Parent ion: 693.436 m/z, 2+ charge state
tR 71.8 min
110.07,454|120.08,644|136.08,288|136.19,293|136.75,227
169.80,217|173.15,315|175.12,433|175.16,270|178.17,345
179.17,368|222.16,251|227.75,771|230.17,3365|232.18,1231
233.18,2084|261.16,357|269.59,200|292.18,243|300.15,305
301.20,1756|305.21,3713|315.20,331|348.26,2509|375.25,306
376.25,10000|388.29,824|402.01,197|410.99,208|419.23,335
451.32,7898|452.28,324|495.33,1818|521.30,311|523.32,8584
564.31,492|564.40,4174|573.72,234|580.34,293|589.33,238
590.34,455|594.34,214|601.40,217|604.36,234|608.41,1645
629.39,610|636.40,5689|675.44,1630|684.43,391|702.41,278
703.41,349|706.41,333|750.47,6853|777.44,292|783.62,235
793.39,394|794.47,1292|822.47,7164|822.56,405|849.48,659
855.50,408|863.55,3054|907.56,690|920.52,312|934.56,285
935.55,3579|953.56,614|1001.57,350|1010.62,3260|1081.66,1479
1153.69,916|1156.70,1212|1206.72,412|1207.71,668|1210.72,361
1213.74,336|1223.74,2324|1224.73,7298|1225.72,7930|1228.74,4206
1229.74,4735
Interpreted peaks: 451.32 [y1]; 564.40 [y2]; 750.47 [y4]; 863.55 [y5]; 1010.62 [y6]; 376.25 [b1]; 523.32 [b2]; 636.40 [b3]; 822.47 [b5]; 935.55 [b6]; 675.44 [y3-H2O]; 348.26 [a1]; 495.33 [a2]; 608.41 [a3]; 794.47 [a5]; 907.56 [a6]; 684.43 [parent-H2O^2+]; 261.16 [internal-FL]; 300.15 [internal-LGE]; 120.08 [Imm-F]; 305.21 [whole tag]
Match: (+304.21)-AFLGELK(+304.21), highly likely
Modifications: a TMTpro tag on the N-terminus and a TMTpro tag on K7 | Elemental formula: C53[13C]14H110N10[15N]4O16 | Theoretical neutral mass: 1384.8575 Da | Bonds covered: 5 of 6 | Protein: DNA-dependent protein kinase catalytic subunit (PRKDC, P78527) | Position in protein: 199-205 | Measured neutral mass: 1384.857 Da | Stretches of unproven order: G4-E5

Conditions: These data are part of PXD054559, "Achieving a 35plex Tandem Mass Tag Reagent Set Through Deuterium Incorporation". This sample is of Homo sapiens origin. Sample details: material: cells. The proteins were cleaved with trypsin. The peptide ions were fragmented by HCD.